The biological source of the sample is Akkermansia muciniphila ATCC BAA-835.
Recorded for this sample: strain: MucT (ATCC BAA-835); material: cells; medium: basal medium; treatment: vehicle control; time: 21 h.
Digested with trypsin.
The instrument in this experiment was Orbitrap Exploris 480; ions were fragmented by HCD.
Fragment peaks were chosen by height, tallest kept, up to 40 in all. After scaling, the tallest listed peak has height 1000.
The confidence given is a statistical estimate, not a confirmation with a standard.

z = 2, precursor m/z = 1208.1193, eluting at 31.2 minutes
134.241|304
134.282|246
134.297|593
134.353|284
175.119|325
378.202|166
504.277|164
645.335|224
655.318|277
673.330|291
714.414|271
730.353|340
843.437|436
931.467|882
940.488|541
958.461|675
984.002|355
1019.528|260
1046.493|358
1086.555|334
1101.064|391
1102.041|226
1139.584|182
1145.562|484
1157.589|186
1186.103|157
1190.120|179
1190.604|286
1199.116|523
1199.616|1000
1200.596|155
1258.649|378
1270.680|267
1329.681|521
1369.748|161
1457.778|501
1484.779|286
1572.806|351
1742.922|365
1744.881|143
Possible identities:
  TLYASHGIDKAIVDCNPISLER (99%)
Modifications: none
Chemical formula: C105H171N29O34S
Intensity explained: 82%
Bonds covered: 16 of 21
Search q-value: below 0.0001
Source protein: ROK family protein (Amuc_0097, B2ULP8)
Protein positions: 198-219
Peak labels:
- y1, 175.119
- b3, 378.202
- y4, 504.277
- a6, 645.335
- b6-H2O, 655.318
- b6, 673.330
- y6, 714.414
- b7, 730.353
- b8, 843.437
- y8, 931.467
- y17^2, 940.488
- b9, 958.461
- y18^2, 984.002
- y19^2, 1019.528
- y9, 1046.493
- b10, 1086.555
- y20^2, 1101.064
- b11-H2O, 1139.584
- y10, 1145.562
- b11, 1157.589
- precursor-H2O^2, 1199.116
- precursor-NH3^2, 1199.616
- y11, 1258.649
- b12, 1270.680
- y12, 1329.681
- b13, 1369.748
- y13, 1457.778
- b14, 1484.779
- y14, 1572.806
- y16, 1742.922